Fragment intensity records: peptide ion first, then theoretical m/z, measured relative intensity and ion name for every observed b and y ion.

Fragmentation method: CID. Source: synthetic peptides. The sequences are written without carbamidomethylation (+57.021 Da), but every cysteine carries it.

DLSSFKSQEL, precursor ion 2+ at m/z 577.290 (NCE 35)
229.118; 31 "b2+"
261.145; 13 "y2+"
316.150; 15 "b3+"
403.182; 8 "b4+"
447.222; 5 "b8++"
463.235; 38 "y8++"
476.235; 10 "y4+"
511.743; 100 "b9++"
519.777; 13 "y9++"
550.251; 38 "b5+"
604.330; 21 "y5+"
678.346; 5 "b6+"
751.398; 23 "y6+"
765.378; 8 "b7+"
838.430; 36 "y7+"
893.436; 36 "b8+"
925.463; 67 "y8+"
1022.479; 38 "b9+"

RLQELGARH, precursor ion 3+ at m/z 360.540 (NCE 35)
135.600; 2 "b2++"
156.077; 7 "y1+"
192.111; 1 "y3++"
199.629; 1 "b3++"
220.622; 13 "y4++"
264.150; 9 "b4++"
270.192; 8 "b2+"
277.164; 25 "y5++"
312.178; 4 "y2+"
320.692; 4 "b5++"
341.685; 6 "y6++"
349.203; 8 "b6++"
383.215; 12 "y3+"
398.251; 13 "b3+"
440.236; 100 "y4+"
462.257; 2 "y8++"
462.772; 28 "b8++"
527.294; 82 "b4+"
553.320; 8 "y5+"
640.378; 4 "b5+"
682.363; 2 "y6+"

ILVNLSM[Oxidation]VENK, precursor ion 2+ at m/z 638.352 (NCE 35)
227.175; 26 "b2+"
261.156; 14 "y2+"
326.244; 11 "b3+"
390.198; 14 "y3+"
440.287; 20 "b4+"
489.267; 17 "y4+"
525.268; 51 "y9++"
553.371; 37 "b5+"
581.810; 14 "y10++"
723.334; 100 "y6+"
787.438; 11 "b7+"
836.418; 34 "y7+"
886.507; 20 "b8+"
950.461; 77 "y8+"
1015.549; 23 "b9+"
1049.530; 77 "y9+"
1129.592; 14 "b10+"
1162.614; 3 "y10+"